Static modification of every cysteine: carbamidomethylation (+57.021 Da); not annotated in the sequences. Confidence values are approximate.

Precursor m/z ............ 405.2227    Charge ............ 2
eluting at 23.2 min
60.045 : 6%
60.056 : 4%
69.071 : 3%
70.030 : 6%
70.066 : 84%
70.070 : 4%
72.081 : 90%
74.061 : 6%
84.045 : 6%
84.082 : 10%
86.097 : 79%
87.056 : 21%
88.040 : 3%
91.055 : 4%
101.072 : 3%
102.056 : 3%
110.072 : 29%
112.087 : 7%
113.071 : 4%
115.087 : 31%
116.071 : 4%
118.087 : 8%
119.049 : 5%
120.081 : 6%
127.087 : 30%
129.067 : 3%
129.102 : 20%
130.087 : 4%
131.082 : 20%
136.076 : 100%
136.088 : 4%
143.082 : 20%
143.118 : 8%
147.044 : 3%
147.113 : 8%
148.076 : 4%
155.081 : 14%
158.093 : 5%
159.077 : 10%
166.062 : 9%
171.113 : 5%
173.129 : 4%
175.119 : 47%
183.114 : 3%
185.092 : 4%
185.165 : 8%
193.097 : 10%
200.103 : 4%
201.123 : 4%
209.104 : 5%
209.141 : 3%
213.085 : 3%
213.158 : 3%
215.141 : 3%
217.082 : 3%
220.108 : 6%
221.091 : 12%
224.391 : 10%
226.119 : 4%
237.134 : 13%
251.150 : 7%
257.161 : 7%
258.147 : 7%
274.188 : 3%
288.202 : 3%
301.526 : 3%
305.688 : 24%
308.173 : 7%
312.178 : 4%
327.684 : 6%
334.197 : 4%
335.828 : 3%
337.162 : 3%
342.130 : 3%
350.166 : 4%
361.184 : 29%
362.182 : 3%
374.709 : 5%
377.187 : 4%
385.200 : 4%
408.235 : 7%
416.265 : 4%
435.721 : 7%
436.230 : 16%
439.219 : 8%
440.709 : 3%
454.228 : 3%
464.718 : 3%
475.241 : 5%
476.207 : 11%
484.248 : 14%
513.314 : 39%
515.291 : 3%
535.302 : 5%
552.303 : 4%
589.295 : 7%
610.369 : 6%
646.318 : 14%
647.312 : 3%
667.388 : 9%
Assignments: 136.08 is immonium Y, 72.08 is immonium V, 86.10 is immonium L/I, 129.10 is y1-H2O, 131.08 is a2, 84.08 is immonium K-NH3, 159.08 is b2, 439.22 is y3, 147.11 is y1, 258.15 is b3, 84.05 is immonium E-H2O, 60.05 is a1, 552.30 is y4, 130.09 is y1-NH3, 102.06 is immonium E
Peptide matches:
1. SAVIYEK - 65%

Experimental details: Sample organism: Streptomyces peucetius subsp. caesius. Protease for the digest: trypsin. MS instrument: Q Exactive HF | fragmentation: HCD.